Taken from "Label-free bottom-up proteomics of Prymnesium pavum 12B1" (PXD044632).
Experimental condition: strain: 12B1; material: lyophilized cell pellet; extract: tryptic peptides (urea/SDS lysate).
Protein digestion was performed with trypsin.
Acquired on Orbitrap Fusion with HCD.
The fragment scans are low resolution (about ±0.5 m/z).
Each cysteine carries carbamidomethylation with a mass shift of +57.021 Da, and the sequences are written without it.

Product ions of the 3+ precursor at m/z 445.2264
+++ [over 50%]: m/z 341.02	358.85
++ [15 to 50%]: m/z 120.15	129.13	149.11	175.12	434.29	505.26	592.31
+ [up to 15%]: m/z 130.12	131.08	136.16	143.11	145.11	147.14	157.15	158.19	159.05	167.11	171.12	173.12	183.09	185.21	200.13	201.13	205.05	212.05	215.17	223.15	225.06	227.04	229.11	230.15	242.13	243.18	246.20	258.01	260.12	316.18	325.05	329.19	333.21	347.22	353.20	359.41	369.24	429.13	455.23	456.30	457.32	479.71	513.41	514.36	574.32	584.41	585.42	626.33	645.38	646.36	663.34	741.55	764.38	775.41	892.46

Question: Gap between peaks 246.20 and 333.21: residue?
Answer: Peak-to-peak difference 87.01; matches serine (S), residue mass 87.03.

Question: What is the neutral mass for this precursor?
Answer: The calculation (m/z − 1.00728) × 3 returns 1332.657 Da.

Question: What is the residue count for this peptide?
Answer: 15 residues long.

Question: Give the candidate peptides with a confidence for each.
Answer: GAEAIGATASATSAR (99%)

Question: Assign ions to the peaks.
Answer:
129.13,b2
157.15,y1-H2O
167.11,y3++
175.12,y1
229.11,y2-NH3
230.15,a3
246.20,y2
258.01,b3
316.18,y3-NH3
329.19,b4
333.21,y3
434.29,y4
505.26,y5
574.32,y6-H2O
592.31,y6
645.38,y7-H2O
646.36,y7-NH3
663.34,y7
764.38,y8
892.46,y10

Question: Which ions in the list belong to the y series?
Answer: y1, y2, y3, y4, y5, y6, y7, y8 and y10.